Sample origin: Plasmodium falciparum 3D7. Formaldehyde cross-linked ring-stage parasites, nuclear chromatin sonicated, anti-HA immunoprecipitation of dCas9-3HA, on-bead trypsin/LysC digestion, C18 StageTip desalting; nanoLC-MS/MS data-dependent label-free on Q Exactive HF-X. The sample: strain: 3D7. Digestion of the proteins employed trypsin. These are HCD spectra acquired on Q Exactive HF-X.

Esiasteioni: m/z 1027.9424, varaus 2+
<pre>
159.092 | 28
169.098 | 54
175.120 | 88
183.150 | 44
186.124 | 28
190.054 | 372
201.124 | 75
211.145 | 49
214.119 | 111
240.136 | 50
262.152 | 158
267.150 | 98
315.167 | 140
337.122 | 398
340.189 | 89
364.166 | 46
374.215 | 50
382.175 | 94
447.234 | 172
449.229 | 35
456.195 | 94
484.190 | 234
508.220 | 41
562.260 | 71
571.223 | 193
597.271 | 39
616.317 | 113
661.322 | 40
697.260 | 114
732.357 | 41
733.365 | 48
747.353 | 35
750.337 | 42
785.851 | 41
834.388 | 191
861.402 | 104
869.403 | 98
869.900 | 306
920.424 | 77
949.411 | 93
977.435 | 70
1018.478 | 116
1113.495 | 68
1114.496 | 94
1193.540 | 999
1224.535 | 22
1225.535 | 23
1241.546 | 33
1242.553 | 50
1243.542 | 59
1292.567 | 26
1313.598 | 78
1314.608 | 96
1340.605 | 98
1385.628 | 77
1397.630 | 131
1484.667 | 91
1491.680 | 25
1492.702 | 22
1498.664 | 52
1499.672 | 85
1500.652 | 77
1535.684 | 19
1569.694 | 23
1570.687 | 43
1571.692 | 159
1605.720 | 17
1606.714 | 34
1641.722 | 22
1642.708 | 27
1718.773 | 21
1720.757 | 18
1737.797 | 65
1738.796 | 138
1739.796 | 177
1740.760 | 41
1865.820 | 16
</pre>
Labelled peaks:
- y1, 175.120
- y3, 374.215
- y6, 616.317
- y7, 747.353
- y8, 834.388
- y9, 949.411
- y11, 1193.540
- y11++, 597.271
- y12, 1340.605
- y13, 1397.630
- y14, 1484.667
- y15, 1571.692
- y16, 1718.773
- y17, 1865.820
- b1, 190.054
- b2, 337.122
- b3, 484.190
- b4, 571.223
- b6-H2O, 697.260
- a3, 456.195
- int FFS-H2O, 364.166
- int FFS, 382.175
Sequences that fit:
#1 [+42.0106]-M[+15.9949]FFSSGFPFDSMGGQQAR, 0.99
Molecular formula: C91H127N23O28S2; Intensity explained: 50%; Bond coverage: 13 of 17; Protein match: HSP40, subfamily A (PF3D7_1437900, Q8IL88); Neutral mass: 2053.870 Da; Residues whose order the peaks leave open: P8-F9, G13-Q15, Q16-A17